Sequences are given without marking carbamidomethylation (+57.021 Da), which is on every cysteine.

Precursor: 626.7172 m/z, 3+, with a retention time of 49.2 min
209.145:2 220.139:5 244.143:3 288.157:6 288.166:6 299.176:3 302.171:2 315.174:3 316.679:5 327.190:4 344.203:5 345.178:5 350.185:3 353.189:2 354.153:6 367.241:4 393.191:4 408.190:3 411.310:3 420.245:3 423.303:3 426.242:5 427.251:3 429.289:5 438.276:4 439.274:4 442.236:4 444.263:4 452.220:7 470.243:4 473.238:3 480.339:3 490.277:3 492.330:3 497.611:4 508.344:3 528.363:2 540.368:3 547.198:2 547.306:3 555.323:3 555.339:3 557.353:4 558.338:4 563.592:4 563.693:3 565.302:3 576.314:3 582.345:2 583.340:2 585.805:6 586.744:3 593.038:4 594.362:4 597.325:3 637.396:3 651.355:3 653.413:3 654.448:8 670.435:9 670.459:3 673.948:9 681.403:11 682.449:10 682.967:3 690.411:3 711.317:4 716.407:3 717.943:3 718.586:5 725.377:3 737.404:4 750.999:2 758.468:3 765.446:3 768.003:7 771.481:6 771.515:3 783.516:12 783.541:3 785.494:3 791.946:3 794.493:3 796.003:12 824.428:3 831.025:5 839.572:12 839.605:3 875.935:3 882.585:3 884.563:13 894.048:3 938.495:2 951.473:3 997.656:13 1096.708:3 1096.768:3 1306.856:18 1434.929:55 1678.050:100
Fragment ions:
m/z 288.157: b3
m/z 345.178: b4
m/z 423.303: int. PLVI
m/z 426.242: b5-H2O
m/z 429.289: y4
m/z 528.363: y5
m/z 593.038: y18³⁺
m/z 651.355: b8-H2O
m/z 682.449: y13²⁺
m/z 717.943: y14²⁺
m/z 771.481: y7
m/z 796.003: y16²⁺
m/z 831.025: y17-NH3²⁺
m/z 884.563: y8
m/z 997.656: y9
m/z 1096.708: y10
m/z 1306.856: y12
m/z 1434.929: y14
m/z 1678.050: y17
Candidate: TVSGVAGPLVILDKVKGPK
Assignment confidence: 0.99
Also possible: none in contention
PTMs: none
Calculated monoisotopic mass: 1877.1350 Da
Share of listed intensity explained: 46%
Backbone bonds with an ion: 13 of 18
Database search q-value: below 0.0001
Precursor neutral mass: 1877.130 Da

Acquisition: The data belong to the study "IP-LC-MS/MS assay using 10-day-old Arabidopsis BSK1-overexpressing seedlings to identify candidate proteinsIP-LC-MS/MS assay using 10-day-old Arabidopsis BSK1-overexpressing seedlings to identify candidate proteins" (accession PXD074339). The sample is from Arabidopsis thaliana. Conditions of this sample: material: seedlings; time: 10 days; extract: anti-GFP immunoprecipitation. Cleaved with trypsin. The instrument in this experiment was timsTOF Pro; ions were fragmented by CID.